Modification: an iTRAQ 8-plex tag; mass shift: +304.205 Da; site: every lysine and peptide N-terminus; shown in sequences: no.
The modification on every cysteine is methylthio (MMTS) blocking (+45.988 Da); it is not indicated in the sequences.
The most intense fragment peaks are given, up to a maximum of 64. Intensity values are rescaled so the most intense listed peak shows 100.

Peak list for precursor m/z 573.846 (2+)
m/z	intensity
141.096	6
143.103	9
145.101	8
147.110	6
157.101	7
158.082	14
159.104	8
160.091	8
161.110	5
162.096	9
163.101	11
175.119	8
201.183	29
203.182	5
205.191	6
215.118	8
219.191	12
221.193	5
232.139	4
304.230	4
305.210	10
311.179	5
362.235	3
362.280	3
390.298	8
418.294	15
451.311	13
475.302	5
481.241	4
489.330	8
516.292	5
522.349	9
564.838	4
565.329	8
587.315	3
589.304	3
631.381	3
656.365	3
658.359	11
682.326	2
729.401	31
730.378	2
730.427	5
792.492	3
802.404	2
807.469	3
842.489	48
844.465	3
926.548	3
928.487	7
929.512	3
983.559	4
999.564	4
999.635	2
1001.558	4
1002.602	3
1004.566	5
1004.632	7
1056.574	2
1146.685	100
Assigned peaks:
| m/z | ion |
|---|---|
| 175.119 | y1 +R |
| 232.139 | y2 +G |
| 516.292 | y5 +NGI |
| 587.315 | y6 +A |
| 658.359 | y7 +A |
| 729.401 | y8 +A |
| 418.294 | b1 +I |
| 489.330 | b2 +A |
| 215.118 | y2-NH3 |
| 390.298 | a1 |
| 564.838 | prec-H2O++ |
| 565.329 | prec-NH3++ |
| 1146.685 | prec |
| 305.210 | intact tag |
Best match: IAAANGIGR (confident, 99%)
Modified residues: only the fixed ones | Bonds covered: 6 of 8 | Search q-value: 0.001 | Neutral mass: 1145.677 Da | Order not shown by the fragments: N5-I7

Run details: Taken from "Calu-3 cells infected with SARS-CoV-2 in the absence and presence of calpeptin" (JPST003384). Source species: Homo sapiens. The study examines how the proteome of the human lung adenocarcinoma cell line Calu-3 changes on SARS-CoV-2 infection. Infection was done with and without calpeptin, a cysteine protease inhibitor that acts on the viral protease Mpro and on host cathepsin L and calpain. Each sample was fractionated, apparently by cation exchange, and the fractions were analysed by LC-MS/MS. The sample: strain: Calu-3; material: cells. Protein digestion was performed with trypsin. Acquired on TripleTOF 5600.